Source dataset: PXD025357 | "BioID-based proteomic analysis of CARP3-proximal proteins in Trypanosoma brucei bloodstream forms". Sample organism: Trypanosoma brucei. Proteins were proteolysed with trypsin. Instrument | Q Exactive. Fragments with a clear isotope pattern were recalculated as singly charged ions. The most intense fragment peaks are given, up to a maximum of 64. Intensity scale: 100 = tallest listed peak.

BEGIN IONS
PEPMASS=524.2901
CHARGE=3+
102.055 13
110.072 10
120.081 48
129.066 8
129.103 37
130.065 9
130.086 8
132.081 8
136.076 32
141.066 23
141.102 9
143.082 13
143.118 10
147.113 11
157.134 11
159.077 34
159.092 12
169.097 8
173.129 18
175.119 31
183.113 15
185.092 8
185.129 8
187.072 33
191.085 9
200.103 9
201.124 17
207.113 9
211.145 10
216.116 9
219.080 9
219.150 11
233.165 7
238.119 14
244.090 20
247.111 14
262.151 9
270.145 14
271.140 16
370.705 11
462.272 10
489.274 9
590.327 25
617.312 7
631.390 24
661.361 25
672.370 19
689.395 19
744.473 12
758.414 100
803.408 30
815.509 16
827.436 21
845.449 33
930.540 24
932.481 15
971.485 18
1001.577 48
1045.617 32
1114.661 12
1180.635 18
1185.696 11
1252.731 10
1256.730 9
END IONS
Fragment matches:
175.119  y1
631.390  y5
744.473  y6
815.509  y7
930.540  y8
1001.577  y9
1114.661  y10
1185.696  y11
1256.730  y12
462.272  y14(3+)
187.072  b2
244.090  b3
159.077  a2
200.103  internal GAA
271.140  internal GAAA
102.055  immonium E
Possible identities: {"GEGAAAIADALTLNKR": "99%"}
PTMs: none | Calculated monoisotopic mass: 1569.8475 Da | Matched intensity: 28%